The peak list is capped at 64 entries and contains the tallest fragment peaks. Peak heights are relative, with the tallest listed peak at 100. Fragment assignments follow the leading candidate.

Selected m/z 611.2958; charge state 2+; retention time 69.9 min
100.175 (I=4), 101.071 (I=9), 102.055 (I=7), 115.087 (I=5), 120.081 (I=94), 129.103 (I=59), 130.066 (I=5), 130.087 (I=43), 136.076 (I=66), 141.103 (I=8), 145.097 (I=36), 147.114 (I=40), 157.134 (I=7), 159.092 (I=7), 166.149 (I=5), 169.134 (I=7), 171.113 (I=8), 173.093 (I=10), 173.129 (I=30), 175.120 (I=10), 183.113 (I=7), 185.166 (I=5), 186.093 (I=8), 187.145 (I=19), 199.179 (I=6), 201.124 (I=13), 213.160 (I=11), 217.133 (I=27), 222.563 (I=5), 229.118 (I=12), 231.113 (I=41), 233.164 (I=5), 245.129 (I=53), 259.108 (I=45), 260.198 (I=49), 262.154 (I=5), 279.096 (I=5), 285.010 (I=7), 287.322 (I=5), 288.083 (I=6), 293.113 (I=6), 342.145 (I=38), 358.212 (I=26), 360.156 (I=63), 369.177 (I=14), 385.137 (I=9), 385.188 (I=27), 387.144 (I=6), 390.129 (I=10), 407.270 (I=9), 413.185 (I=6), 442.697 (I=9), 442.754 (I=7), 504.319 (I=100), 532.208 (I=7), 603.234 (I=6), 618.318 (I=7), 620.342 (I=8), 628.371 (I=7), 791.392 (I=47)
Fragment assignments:
* 101.071 = immonium Q
* 120.081 = immonium F
* 129.103 = y1-18
* 130.087 = y1-17
* 145.097 = int(TA-28)
* 147.114 = y1
* 173.093 = int(TA)
* 217.133 = int(PF-28)
* 231.113 = a2
* 245.129 = int(PF)
* 259.108 = b2
* 260.198 = y2
* 288.083 = int(GDD)
* 342.145 = b3-18
* 358.212 = int(PFL)
* 360.156 = b3
* 385.137 = int(GDDP)
* 407.270 = y3
* 413.185 = b4-18
* 504.319 = y4
* 603.234 = b6
* 791.392 = y7
Assignment: [Gln->pyro-Glu]-QFTAGDDPFLK 99%
PTMs: cyclisation to pyroglutamate on the N-terminus
Elemental formula: C57H80N12O18
Theoretical neutral mass: 1220.5714 Da
Mass error: +4.7 ppm
Share of listed intensity explained: 68%
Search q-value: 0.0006
Source protein: Flagellar protein (HMPREF9195_01570, A0AA87NQB6)
Position in protein: 117-127
Order not shown by the fragments: Q1-F2, G5-D6

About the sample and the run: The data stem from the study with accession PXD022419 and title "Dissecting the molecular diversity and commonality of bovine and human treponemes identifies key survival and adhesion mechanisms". Sample conditions: organism: Treponema sp. T19; material: cell pellet. Proteolysis was carried out with trypsin. MS used: Q Exactive.